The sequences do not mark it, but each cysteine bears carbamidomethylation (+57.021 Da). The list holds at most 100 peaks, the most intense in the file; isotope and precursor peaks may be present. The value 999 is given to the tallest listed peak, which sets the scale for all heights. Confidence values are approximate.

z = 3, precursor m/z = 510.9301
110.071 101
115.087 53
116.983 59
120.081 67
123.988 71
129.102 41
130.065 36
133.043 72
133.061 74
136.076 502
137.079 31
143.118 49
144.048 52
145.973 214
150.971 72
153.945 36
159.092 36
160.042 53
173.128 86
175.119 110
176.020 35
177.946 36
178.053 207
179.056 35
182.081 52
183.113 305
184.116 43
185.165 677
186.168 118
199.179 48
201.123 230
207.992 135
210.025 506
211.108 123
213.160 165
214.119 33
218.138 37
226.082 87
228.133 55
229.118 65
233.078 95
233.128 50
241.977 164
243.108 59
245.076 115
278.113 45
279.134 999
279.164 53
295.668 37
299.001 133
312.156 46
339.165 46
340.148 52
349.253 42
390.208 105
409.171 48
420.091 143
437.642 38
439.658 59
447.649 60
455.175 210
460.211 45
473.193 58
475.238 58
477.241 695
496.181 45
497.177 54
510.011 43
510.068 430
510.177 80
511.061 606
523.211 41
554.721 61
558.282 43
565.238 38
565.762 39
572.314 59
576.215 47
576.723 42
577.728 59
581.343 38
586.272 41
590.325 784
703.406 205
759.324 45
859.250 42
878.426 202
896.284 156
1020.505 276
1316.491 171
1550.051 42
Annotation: 175.119 (y1) | 201.123 (a2) | 211.108 (b2-H2O) | 229.118 (b2) | 295.668 (y5²⁺) | 340.148 (b3-H2O) | 390.208 (y3) | 455.175 (b4-H2O) | 460.211 (y4-NH3) | 473.193 (b4) | 477.241 (y4) | 572.314 (y5-H2O) | 586.272 (b5) | 590.325 (y5) | 703.406 (y6)
Best candidate: EVEDLNQLLSSQR (prob. 0.99)
Modifications: none
Theoretical neutral mass: 1529.7686 Da
Bond coverage: 8 of 12
Observed mass: 1529.768 Da
Order not shown by the fragments: E1-V2, E3-D4, N6-Q7, S11-Q12

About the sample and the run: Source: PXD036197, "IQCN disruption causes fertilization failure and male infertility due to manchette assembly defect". The biological source of the sample is Mus musculus. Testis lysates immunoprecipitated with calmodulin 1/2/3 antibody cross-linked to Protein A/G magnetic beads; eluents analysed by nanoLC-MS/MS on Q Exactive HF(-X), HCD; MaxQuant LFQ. Recorded for this sample: strain: C57BL/6J; material: testis; time: 8 weeks of age; extract: calmodulin immunoprecipitation eluate. Enzyme: trypsin. MS/MS acquired on Q Exactive HF. Processing: isotope clusters collapsed and converted to charge 1; other peaks left as measured.